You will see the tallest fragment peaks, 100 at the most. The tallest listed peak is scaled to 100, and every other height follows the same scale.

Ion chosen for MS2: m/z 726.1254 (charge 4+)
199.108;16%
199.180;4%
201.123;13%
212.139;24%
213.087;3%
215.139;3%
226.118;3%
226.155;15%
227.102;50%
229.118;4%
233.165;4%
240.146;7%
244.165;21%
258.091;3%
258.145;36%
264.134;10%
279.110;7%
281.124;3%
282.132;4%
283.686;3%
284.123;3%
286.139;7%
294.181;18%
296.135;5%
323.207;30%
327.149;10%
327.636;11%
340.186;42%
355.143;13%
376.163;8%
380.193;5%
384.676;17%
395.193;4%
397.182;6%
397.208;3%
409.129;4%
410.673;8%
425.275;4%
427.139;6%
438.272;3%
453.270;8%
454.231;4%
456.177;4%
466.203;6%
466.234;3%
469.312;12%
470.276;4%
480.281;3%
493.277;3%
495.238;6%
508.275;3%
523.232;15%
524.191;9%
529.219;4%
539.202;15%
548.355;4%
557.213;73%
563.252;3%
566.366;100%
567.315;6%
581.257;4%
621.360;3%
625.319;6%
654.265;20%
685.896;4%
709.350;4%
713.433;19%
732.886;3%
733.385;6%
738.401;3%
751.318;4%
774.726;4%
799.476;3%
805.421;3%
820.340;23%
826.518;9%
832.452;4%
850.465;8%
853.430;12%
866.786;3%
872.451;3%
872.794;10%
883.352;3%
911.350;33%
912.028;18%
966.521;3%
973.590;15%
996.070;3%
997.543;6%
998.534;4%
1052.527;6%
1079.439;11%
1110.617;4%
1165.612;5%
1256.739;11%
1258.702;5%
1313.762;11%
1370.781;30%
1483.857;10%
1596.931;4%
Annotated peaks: 244.165 (y2 +PK), 469.312 (y4 +PK), 566.366 (y5 +P), 283.686 (y5(2+)), 713.433 (y6 +F), 826.518 (y7 +L), 973.590 (y8 +F), 1256.739 (y11 +PSV), 1313.762 (y12 +G), 1370.781 (y13 +G), 685.896 (y13(2+)), 1483.857 (y14 +L), 912.028 (y17(2+) +PEL), 996.070 (y19(2+) +PA), 296.135 (b2 +[Carbamidomethyl]-TH), 397.182 (b3 +T), 557.213 (b4 +C[Carbamidomethyl]), 279.110 (b4(2+)), 654.265 (b5 +P), 327.636 (b5(2+)), 751.318 (b6 +P), 376.163 (b6(2+)), 911.350 (b7 +C[Carbamidomethyl]), 456.177 (b7(2+)), 1079.439 (b9 +PA), 226.155 (y2-18), 539.202 (b4-18), 529.219 (a4), 883.352 (a7), 199.108 (internal PE-28), 227.102 (internal PE), 258.091 (internal C[Carbamidomethyl]P), 323.207 (internal PPK), 340.186 (internal PEL), 355.143 (internal C[Carbamidomethyl]PP), 395.193 (internal PAPE), 453.270 (internal PELL), 470.276 (internal FPPK), 508.275 (internal PAPEL), 523.232 (internal PPC[Carbamidomethyl]PA), 567.315 (internal PELLGG), 621.360 (internal PAPELL)
Candidate: [Carbamidomethyl]-THTC[Carbamidomethyl]PPC[Carbamidomethyl]PAPELLGGPSVFLFPPKPK
Reliability: likely, 65%
Next best: TH[Carbamidomethyl]TC[Carbamidomethyl]PPC[Carbamidomethyl]PAPELLGGPSVFLFPPKPK (unlikely, 10%)
The peaks do not settle the modification site.

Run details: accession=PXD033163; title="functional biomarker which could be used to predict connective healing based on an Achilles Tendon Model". Species of origin: Homo sapiens. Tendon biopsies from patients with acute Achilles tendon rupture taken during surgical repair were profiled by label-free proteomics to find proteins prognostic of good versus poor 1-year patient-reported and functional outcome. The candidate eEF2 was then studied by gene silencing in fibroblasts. Sample details: material: Achilles tendon biopsy; clinical group: acute Achilles tendon rupture; method: C18 nanoLC, Q Exactive HF, data-dependent HCD. The digestion used trypsin. Precursors were fragmented using HCD.